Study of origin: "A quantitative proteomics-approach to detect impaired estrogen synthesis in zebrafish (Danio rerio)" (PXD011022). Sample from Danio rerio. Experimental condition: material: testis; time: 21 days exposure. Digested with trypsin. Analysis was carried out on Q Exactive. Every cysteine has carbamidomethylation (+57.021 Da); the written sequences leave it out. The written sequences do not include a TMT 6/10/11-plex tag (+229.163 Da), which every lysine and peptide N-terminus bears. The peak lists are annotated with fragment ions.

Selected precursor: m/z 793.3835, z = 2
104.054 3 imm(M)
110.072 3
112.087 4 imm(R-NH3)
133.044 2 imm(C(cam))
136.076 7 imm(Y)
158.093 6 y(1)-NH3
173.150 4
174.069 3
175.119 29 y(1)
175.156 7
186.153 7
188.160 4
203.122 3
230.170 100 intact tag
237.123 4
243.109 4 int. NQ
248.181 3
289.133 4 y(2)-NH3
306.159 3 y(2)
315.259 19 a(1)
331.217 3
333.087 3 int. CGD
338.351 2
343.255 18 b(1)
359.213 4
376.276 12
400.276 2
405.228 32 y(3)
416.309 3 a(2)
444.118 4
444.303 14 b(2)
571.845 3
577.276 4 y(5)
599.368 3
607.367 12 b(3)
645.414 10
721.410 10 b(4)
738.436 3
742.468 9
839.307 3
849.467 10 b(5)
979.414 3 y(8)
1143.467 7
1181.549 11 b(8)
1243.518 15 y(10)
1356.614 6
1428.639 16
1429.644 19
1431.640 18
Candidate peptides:
1. ITYNQCGDVMR [very high, 99%]
Modified residues: only the fixed ones
Chemical formula: C63[13C]4H109N18[15N]O21S2
Calculated monoisotopic mass: 1584.7591 Da
Precursor mass error: -4.2 ppm
Backbone bonds with an ion: 9 of 10
Observed mass: 1584.752 Da
Order not fixed by the main ion series: G7-D8